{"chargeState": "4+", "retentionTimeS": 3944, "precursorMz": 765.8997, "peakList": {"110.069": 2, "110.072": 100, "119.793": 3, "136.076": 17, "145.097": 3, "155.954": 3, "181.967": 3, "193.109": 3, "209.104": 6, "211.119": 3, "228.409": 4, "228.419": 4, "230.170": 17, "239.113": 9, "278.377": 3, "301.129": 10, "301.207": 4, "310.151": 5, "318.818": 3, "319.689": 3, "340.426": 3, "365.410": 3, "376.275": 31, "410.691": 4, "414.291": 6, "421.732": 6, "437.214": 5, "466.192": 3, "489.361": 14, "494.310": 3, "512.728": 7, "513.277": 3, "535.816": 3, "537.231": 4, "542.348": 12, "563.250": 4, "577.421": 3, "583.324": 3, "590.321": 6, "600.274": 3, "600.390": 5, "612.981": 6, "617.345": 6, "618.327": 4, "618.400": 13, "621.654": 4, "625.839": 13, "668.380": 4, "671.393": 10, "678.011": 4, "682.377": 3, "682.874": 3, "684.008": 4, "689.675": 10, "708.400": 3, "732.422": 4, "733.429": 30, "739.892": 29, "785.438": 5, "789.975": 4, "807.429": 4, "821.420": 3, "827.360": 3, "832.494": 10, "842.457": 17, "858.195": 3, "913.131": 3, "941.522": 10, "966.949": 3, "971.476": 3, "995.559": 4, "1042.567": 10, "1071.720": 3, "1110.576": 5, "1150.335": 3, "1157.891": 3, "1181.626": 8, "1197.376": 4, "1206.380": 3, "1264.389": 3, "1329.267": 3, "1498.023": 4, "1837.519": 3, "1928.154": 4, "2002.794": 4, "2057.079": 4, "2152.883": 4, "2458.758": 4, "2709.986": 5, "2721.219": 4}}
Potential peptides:
  [TMT6plex]-ALQENGVTHAIDYHTADYVDEIK[TMT6plex] (prob. 99%)
Modifications: a TMT 6/10/11-plex tag on the N-terminus and a TMT 6/10/11-plex tag on K23; Elemental formula: C130[13C]8H212N32[15N]2O44; Monoisotopic mass: 3059.5606 Da; Share of listed intensity explained: 66%; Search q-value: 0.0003; Protein match: Synaptic vesicle membrane protein VAT-1 homolog (BRCA1, A0A5F9DMG2); Location: 251-273; Organism: Oryctolagus cuniculus
Explained peaks:
110.072 → imm(H)
136.076 → imm(Y)
209.104 → internal HA
211.119 → internal TH-CO
230.170 → intact tag
239.113 → internal TH
301.129 → internal YH
301.207 → b1+
310.151 → internal THA
376.275 → y1+
414.291 → b2+
437.214 → internal HAID
489.361 → y2+
542.348 → b3+
590.321 → b9++
600.390 → y3-H2O+
618.400 → y3+
625.839 → b10++
671.393 → b4+
682.377 → b11++
682.874 → b11++ M+1
733.429 → y4+
739.892 → b12++
785.438 → b5+
821.420 → b13++
832.494 → y5+
842.457 → b6+
941.522 → b7+
995.559 → y6+
1042.567 → b8+
1110.576 → y7+
1181.626 → y8+

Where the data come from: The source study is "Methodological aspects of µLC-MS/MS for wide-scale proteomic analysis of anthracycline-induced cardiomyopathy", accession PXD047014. Sample: Oryctolagus cuniculus. Sample conditions: strain: New Zealand White; material: left ventricular myocardium; tmt channels: daunorubicin-treated and saline control, 3 animals each. Proteins were subjected to digestion with trypsin. How were the spectra acquired? On Q Exactive, using HCD.